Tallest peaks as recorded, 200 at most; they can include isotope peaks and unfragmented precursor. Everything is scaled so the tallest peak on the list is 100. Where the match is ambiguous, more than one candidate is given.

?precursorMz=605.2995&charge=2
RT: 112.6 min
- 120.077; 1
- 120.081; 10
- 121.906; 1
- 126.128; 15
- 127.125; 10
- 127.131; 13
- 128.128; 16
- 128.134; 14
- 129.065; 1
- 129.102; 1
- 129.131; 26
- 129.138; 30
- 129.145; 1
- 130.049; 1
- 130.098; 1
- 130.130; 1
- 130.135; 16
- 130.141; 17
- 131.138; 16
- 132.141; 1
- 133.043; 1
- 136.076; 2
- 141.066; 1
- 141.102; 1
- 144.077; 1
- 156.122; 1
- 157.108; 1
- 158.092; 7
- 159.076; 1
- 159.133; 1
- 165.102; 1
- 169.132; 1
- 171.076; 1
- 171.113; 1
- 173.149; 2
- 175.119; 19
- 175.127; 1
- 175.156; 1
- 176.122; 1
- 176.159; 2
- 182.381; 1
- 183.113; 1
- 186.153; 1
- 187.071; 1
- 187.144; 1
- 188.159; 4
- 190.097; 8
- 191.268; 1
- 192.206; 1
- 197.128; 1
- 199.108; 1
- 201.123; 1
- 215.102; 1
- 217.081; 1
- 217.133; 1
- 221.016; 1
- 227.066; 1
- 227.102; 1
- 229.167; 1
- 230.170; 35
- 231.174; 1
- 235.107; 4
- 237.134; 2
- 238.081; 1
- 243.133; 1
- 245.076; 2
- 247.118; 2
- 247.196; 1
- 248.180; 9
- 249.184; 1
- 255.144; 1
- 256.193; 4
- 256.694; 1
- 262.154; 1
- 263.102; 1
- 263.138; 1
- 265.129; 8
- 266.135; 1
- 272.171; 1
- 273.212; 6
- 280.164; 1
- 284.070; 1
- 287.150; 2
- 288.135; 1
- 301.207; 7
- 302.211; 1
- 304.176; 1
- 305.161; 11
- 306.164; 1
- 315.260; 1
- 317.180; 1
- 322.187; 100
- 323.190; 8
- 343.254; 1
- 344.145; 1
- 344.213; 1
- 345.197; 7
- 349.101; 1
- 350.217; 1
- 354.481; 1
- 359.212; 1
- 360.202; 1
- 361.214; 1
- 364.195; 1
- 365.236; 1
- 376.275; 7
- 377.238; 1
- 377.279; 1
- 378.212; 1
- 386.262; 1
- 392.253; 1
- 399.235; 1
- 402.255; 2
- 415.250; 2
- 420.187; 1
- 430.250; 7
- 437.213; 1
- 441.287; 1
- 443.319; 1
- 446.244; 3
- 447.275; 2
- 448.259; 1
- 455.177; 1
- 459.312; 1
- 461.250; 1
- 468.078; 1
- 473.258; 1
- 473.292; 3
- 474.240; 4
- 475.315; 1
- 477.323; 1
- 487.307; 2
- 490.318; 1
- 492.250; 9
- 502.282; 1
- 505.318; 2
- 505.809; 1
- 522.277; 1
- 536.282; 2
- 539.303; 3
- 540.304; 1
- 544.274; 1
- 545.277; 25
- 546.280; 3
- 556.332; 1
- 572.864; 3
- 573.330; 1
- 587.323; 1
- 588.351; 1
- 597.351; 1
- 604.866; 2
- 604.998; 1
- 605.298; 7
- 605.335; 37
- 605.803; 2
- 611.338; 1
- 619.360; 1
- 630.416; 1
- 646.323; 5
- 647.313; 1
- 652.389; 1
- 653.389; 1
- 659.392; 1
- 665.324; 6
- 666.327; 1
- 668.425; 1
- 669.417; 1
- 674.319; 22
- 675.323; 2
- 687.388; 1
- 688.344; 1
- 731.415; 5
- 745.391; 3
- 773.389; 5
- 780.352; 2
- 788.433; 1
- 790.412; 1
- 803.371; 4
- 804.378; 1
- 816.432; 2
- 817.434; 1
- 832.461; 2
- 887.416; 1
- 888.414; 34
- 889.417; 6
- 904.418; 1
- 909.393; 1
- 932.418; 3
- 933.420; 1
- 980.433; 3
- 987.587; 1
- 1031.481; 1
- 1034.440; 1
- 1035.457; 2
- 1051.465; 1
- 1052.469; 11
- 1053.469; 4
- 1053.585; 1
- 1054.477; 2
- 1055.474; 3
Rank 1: (tmt)-AEDEVDFR
Reliability: high
Next best: none close
Modifications: a TMT 6/10/11-plex tag on the N-terminus | Elemental formula: C49[13C]4H81N12[15N]O19 | Precursor error: -2.6 ppm | Intensity explained: 70% | Backbone bonds with an ion: 7 of 7 | From protein: A-kinase anchor protein 13 (AKAP13, Q12802) | Protein positions: 1353-1360 | Protein's organism: Homo sapiens | Measured neutral mass: 1208.584 Da | Order taken from the database: none
Marked peaks: {"175.119": "y(1)+", "322.187": "y(2)+", "437.213": "y(3)+", "536.282": "y(4)+", "665.324": "y(5)+", "780.352": "y(6)+", "909.393": "y(7)+", "301.207": "b(1)+", "430.250": "b(2)+", "545.277": "b(3)+", "674.319": "b(4)+", "773.389": "b(5)+", "888.414": "b(6)+", "157.108": "y(1)-H2O+", "158.092": "y(1)-NH3+", "304.176": "y(2)-H2O+", "305.161": "y(2)-NH3+", "420.187": "y(3)-NH3+", "647.313": "y(5)-H2O+", "273.212": "a(1)+", "402.255": "a(2)+", "646.323": "a(4)+", "745.391": "a(5)+", "605.298": "prec++", "215.102": "int(VD)", "217.081": "int(ED-CO)", "227.066": "int(ED-H2O)", "235.107": "int(DF-CO)", "245.076": "int(ED)", "263.102": "int(DF)", "344.145": "int(DEV)", "120.081": "imm. F", "230.170": "cleaved tag", "126.128": "tag reporter", "127.125": "tag reporter", "127.131": "tag reporter", "128.128": "tag reporter", "128.134": "tag reporter", "129.131": "tag reporter", "129.138": "tag reporter", "129.145": "tag reporter", "130.130": "tag reporter", "130.135": "tag reporter", "130.141": "tag reporter", "131.138": "tag reporter", "132.141": "tag reporter isotope", "176.122": "y(1)+ isotope", "231.174": "cleaved tag isotope", "302.211": "b(1)+ isotope", "306.164": "y(2)-NH3+ isotope", "323.190": "y(2)+ isotope", "546.280": "b(3)+ isotope", "605.803": "prec++ isotope", "666.327": "y(5)+ isotope", "675.323": "b(4)+ isotope", "889.417": "b(6)+ isotope"}

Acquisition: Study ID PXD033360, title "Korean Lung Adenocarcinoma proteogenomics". The sample was obtained from Homo sapiens. Sample details: material: lung tissue; clinical group: never-smoker lung adenocarcinoma without EGFR or ALK alteration; extract: tryptic peptides, high-pH reversed-phase fraction, global proteome; fraction: 20. Protease used: trypsin. Recorded with HCD fragmentation (instrument: Q Exactive).